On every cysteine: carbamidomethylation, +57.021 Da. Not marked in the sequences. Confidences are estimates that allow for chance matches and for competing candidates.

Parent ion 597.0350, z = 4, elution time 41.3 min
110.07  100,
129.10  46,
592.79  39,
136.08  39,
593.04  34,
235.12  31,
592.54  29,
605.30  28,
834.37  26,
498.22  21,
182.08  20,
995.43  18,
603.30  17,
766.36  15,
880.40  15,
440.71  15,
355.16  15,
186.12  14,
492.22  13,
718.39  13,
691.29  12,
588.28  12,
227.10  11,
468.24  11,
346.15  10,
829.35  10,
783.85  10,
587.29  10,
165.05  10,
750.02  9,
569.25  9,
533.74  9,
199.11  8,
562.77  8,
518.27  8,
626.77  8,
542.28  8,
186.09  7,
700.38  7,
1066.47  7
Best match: HPEQLITGKEDAAN(deam)NYARGHY - secure
Calculated monoisotopic mass: 2384.1145 Da
Mass error: -1.5 ppm
Explained intensity: 72%
Bond coverage: 15 of 20
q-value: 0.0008
Neutral mass: 2384.111 Da
Order not shown by the fragments: E3-Q4, G8-K9, A17-H20
Peak labels:
110.07  100 [imm H],
129.10  46 [?],
592.79  39 [?],
136.08  39 [imm Y],
593.04  34 [?],
235.12  31 [b(2)],
592.54  29 [?],
605.30  28 [b(5)],
834.37  26 [y(15)++],
498.22  21 [y(8)++],
182.08  20 [y(1)],
995.43  18 [y(8)],
603.30  17 [y(5)],
766.36  15 [y(6)],
880.40  15 [y(7)],
440.71  15 [y(7)++],
355.16  15 [internal PEQ],
186.12  14 [internal GK],
492.22  13 [b(4)],
718.39  13 [b(6)],
691.29  12 [y(12)++],
588.28  12 [?],
227.10  11 [internal PE],
468.24  11 [internal PEQL],
346.15  10 [b(3)-H2O],
829.35  10 [?],
783.85  10 [y(14)++],
587.29  10 [b(5)-H2O],
165.05  10 [?],
750.02  9 [y(20)+++],
569.25  9 [y(10)++],
533.74  9 [y(9)++],
199.11  8 [internal PE-CO],
562.77  8 [y(20)++++],
518.27  8 [?],
626.77  8 [y(11)++],
542.28  8 [?],
186.09  7 [?],
700.38  7 [b(6)-H2O],
1066.47  7 [y(9)]

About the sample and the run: The sample material stems from Homo sapiens. Recorded for this sample: material: prefrontal cortex, sarkosyl-insoluble filament extract; clinical group: FTLD-TDP type C; extract: sarkosyl-insoluble, chymotrypsin digest; fraction: 4. Enzyme: chymotrypsin. Measured on Q Exactive Plus (HCD).